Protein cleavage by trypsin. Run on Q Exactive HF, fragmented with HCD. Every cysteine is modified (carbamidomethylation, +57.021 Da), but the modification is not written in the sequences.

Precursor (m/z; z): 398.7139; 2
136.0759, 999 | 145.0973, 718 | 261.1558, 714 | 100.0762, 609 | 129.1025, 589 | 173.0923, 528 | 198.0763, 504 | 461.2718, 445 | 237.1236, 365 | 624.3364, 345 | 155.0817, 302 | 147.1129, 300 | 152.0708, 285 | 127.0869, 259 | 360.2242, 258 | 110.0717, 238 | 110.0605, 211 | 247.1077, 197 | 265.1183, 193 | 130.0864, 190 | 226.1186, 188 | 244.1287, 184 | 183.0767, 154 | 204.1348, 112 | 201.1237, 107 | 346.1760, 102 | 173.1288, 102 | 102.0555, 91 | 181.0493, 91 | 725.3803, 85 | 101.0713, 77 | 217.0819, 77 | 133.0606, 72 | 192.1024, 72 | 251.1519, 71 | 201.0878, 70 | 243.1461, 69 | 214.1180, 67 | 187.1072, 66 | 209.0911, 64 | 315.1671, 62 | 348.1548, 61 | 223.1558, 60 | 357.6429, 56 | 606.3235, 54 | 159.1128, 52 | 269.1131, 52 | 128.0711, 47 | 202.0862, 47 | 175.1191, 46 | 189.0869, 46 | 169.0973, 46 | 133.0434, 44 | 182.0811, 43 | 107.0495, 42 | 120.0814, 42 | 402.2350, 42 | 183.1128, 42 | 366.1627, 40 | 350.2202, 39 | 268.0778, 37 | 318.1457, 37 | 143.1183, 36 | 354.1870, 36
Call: ATYTVNK
Reliability: 0.99
PTMs: none
Chemical formula: C35H57N9O12
Monoisotopic mass: 795.4127 Da
Error: +0.7 ppm
Bonds covered: 6 of 6
Observed mass: 795.413 Da
Fragment annotation: 129.1025 = y1-H2O; 130.0864 = y1-NH3; 136.0759 = immonium Y; 145.0973 = a2; 147.1129 = y1; 155.0817 = b2-H2O; 173.0923 = b2; 173.1288 = int. TV-CO; 183.1128 = int. TV-H2O; 201.1237 = int. TV; 214.1180 = int. VN; 237.1236 = int. TY-CO; 243.1461 = y2-H2O; 244.1287 = y2-NH3; 247.1077 = int. TY-H2O; 261.1558 = y2; 265.1183 = int. TY; 315.1671 = int. TVN; 318.1457 = b3-H2O; 354.1870 = y6-H2O++; 360.2242 = y3; 461.2718 = y4; 606.3235 = y5-H2O; 624.3364 = y5; 725.3803 = y6